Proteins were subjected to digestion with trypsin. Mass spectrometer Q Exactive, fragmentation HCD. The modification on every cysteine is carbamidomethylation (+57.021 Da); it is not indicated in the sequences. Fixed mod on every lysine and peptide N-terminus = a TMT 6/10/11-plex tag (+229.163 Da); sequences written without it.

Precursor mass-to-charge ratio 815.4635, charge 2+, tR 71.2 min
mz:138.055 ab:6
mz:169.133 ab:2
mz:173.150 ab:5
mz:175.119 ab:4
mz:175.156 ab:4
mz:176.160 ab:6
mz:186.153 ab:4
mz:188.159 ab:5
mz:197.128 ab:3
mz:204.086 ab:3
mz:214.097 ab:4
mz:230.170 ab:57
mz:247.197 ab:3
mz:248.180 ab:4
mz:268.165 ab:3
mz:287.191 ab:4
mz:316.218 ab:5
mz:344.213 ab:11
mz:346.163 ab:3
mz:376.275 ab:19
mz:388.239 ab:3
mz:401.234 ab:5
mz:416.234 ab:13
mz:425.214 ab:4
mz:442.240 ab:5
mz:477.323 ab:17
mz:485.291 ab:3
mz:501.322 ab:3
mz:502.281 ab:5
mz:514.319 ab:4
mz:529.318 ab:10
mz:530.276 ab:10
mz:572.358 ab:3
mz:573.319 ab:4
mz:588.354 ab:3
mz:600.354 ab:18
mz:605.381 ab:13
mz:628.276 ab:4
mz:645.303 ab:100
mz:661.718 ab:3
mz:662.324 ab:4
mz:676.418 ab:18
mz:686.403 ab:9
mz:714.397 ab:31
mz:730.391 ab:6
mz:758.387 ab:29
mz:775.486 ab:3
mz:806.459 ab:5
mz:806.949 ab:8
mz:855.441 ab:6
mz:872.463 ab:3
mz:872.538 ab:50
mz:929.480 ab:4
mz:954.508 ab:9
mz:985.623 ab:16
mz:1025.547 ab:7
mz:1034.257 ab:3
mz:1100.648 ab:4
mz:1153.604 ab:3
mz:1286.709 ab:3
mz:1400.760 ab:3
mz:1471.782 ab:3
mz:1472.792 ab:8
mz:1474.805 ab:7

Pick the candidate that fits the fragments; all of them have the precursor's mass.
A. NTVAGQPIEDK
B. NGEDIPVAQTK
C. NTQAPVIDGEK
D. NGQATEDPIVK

Which one? B, NGEDIPVAQTK. The counts of b and y ions that match are 3 for A, 18 for B, 5 for C and 4 for D.

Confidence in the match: very strong
Peak assignments:
- 169.13: internal PV-CO
- 197.13: internal PV
- 230.17: whole tag
- 268.17: internal PVA
- 316.22: a1
- 344.21: b1
- 376.28: y1
- 401.23: b2
- 477.32: y2
- 502.28: a3
- 530.28: b3
- 588.35: y3-NH3
- 605.38: y3
- 628.28: b4-NH3
- 645.30: b4
- 676.42: y4
- 730.39: a5
- 758.39: b5
- 775.49: y5
- 806.46: precursor-H2O^2
- 806.95: precursor-NH3^2
- 855.44: b6
- 872.54: y6
- 954.51: b7
- 985.62: y7
- 1025.55: b8
- 1100.65: y8
- 1153.60: b9
- 1286.71: y10